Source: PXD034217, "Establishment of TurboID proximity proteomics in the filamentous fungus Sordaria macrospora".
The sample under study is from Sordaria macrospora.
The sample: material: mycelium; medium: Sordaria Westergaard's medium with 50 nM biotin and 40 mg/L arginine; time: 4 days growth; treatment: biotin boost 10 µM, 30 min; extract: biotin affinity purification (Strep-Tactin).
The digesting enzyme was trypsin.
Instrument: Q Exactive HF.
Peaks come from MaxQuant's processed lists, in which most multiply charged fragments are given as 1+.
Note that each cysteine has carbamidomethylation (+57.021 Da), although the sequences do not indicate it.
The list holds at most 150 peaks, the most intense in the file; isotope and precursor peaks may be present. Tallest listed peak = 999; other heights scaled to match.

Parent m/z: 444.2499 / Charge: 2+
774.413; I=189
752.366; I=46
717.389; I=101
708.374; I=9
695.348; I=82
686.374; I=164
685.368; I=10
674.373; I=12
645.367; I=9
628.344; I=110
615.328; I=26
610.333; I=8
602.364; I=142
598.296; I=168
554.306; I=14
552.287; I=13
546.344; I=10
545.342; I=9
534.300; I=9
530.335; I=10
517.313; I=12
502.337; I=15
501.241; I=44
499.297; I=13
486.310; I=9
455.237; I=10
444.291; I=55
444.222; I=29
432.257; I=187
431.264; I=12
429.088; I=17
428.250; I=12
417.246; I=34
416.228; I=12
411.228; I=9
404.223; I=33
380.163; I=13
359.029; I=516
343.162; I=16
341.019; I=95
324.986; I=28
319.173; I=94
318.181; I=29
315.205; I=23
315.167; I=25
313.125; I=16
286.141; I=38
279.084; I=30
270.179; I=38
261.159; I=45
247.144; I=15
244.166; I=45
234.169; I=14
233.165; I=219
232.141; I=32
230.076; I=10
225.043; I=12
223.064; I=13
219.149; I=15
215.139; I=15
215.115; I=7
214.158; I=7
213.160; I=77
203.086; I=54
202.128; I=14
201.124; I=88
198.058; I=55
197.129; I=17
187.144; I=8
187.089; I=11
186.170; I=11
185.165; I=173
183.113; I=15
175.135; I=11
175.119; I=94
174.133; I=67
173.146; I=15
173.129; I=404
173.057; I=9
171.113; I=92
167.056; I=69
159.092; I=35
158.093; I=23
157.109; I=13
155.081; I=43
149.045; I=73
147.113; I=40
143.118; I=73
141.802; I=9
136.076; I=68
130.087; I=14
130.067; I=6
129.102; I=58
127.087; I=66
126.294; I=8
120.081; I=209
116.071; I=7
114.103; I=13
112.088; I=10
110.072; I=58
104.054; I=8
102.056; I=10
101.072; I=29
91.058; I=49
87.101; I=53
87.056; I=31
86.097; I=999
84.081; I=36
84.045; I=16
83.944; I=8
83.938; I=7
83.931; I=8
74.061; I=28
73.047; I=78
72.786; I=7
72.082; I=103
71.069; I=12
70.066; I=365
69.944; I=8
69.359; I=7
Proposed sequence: LGDGLLSGR - 99%
Mods: none
Monoisotopic mass: 886.4872 Da
Intensity explained: 31%
Cleavages seen: 8 of 8
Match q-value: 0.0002
Organism: Sordaria macrospora
Observed mass: 886.485 Da
Order not shown by the fragments: none
Peak assignments: 86.097: imm L/I | 774.413: y8 | 432.257: y4 | 602.364: y6 | 717.389: y7 | 319.173: y3 | 175.119: y1 | 171.113: b2 | 143.118: a2 | 87.101: imm L/I isotope | 286.141: b3 | 232.141: y2 | 315.167: a4 | 158.093: y1-NH3 | 343.162: b4 | 157.109: y1-H2O | 112.088: imm R-NH3 | 230.076: int. GDG | 545.342: y5 | 215.115: y2-NH3